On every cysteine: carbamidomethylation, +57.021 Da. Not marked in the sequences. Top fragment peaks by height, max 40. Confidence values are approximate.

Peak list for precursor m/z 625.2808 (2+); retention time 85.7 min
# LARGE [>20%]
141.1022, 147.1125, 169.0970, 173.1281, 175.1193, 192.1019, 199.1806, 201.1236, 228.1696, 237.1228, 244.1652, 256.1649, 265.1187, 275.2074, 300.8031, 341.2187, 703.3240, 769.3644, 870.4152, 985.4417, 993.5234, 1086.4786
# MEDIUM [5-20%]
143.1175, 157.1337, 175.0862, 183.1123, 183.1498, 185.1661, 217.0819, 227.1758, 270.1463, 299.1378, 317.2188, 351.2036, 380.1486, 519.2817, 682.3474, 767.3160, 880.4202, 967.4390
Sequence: YTDTSYEDKK
ID confidence: 99%
PTMs: none
Calculated mass: 1248.5510 Da
Matched intensity: 40%
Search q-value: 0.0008
Precursor neutral mass: 1248.547 Da
Cleavage: one end was not made by the enzyme
Fragment matches: 147.1125: y1, 237.1228: a2, 265.1187: b2, 275.2074: y2, 380.1486: b3, 519.2817: y4, 682.3474: y5, 769.3644: y6, 870.4152: y7, 967.4390: y8-H2O, 985.4417: y8, 1086.4786: y9

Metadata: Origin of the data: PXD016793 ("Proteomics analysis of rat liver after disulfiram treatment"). The sample was taken from Rattus norvegicus. Conditions of this sample: strain: Sprague-Dawley; material: liver; treatment: disulfiram; dose: 100 mg/kg body weight; medium: standard diet; time: 12 weeks. Proteolytic enzyme: trypsin. Acquisition: HCD on Q Exactive.